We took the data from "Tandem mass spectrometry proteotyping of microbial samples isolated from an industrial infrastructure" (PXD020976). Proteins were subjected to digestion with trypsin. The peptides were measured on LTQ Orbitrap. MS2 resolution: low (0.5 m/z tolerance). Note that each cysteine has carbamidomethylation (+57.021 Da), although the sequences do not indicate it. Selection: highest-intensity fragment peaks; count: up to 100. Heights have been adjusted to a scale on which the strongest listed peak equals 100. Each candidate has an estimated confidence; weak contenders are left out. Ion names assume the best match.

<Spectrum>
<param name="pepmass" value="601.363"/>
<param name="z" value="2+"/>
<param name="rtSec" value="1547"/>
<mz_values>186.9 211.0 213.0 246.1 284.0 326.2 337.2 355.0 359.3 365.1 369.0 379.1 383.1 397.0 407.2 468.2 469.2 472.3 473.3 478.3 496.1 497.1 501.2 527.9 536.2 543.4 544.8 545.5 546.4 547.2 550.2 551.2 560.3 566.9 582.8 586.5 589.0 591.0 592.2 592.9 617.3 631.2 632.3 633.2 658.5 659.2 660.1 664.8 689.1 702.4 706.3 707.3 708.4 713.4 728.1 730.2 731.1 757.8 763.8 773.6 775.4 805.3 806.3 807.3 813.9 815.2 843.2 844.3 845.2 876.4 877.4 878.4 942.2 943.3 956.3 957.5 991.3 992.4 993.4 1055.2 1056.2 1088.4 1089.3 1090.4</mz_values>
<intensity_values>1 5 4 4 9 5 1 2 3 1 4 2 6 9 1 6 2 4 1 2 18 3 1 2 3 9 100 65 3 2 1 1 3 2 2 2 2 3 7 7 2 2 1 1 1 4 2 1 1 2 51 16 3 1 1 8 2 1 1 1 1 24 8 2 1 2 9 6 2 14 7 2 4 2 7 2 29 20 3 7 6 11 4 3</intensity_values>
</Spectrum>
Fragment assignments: b2+ 211.0 | y2+ 246.1 | b3+ 326.2 | y3+ 359.3 | a4+ 369.0 | b4-H2O+ 379.1 | b4+ 397.0 | a5+ 468.2 | y4+ 472.3 | y4+ 13C 473.3 | b5+ 496.1 | b5+ 13C 497.1 | y5+ 543.4 | y10++ 544.8 | prec-H2O++ 592.2 | b6+ 659.2 | b6+ 13C 660.1 | y6+ 706.3 | y6+ 13C 707.3 | b7+ 730.2 | b7+ 13C 731.1 | y7+ 805.3 | y7+ 13C 806.3 | b8+ 843.2 | b8+ 13C 844.3 | y8+ 876.4 | y8+ 13C 877.4 | b9+ 956.3 | b9+ 13C 957.5 | y9+ 991.3 | y9+ 13C 992.4 | b10+ 1055.2 | b10+ 13C 1056.2 | y10+ 1088.4 | y10+ 13C 1089.3
Suggested sequence: LPDAVYALLVK
Est. probability: 0.99
Other possibilities: nothing close
Formula: C58H96N12O15; Calculated mass: 1200.7118 Da; Matched intensity: 71%; Bond coverage: 10 of 10; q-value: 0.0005; Order taken from the database: none